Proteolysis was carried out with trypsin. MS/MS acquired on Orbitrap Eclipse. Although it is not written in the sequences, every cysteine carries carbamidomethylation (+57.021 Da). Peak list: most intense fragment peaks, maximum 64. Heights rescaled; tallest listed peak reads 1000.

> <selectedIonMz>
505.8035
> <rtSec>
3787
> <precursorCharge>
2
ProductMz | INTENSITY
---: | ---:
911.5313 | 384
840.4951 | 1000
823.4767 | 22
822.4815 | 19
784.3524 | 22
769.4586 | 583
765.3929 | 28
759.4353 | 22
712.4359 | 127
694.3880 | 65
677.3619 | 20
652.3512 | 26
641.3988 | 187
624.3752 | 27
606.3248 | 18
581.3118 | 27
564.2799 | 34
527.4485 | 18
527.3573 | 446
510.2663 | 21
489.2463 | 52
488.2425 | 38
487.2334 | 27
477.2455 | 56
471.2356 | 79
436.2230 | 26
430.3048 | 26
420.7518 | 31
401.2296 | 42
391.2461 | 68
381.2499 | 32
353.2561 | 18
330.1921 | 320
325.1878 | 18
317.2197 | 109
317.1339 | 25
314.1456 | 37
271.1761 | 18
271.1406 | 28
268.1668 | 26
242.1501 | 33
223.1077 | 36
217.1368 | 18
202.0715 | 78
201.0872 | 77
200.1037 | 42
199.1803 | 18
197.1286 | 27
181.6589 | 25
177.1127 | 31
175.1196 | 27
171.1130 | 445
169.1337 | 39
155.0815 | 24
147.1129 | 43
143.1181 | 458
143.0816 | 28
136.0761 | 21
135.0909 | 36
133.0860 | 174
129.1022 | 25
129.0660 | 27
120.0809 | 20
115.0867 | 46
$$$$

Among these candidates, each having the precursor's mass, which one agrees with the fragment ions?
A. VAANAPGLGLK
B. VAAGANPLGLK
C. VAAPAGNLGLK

VAAGANPLGLK, labeled B.

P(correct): 99%
Peak assignments:
| m/z | ion |
|---|---|
| 115.0867 | int AA-CO |
| 129.0660 | int AG |
| 129.1022 | y1-H2O |
| 143.0816 | int AA |
| 143.1181 | a2 |
| 147.1129 | y1 |
| 171.1130 | b2 |
| 200.1037 | int AAG |
| 242.1501 | b3 |
| 268.1668 | int PLG |
| 271.1406 | int AAGA |
| 314.1456 | int AGAN |
| 317.2197 | y3 |
| 325.1878 | int NPL |
| 381.2499 | int PLGL |
| 420.7518 | y9(2+) |
| 430.3048 | y4 |
| 527.3573 | y5 |
| 564.2799 | b7-NH3 |
| 624.3752 | y6-NH3 |
| 641.3988 | y6 |
| 677.3619 | b8-NH3 |
| 694.3880 | b8 |
| 712.4359 | y7 |
| 769.4586 | y8 |
| 840.4951 | y9 |
| 911.5313 | y10 |